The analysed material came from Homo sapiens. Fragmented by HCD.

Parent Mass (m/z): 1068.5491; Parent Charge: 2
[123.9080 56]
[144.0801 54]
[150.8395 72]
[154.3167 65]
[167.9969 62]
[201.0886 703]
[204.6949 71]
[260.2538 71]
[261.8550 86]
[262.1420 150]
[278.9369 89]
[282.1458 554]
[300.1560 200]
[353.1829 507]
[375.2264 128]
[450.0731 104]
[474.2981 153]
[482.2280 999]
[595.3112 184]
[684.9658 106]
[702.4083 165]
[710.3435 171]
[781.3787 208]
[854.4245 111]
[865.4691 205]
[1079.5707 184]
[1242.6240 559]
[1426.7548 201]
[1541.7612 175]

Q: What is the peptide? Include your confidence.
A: [Gln->pyro-Glu]-QAVAEIDALYDVYLDVIDK (prob. 99%)

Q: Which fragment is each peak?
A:
ion	m/z
y_2	262.14
y_3	375.23
y_4	474.30
y_6	702.41
y_7	865.47
y_9	1079.57
y_10	1242.62
y_12	1426.75
y_13	1541.76
b_3	282.15
b_4	353.18
b_5	482.23
b_6	595.31
b_7	710.34
b_8	781.38
int AE	201.09
int VAE	300.16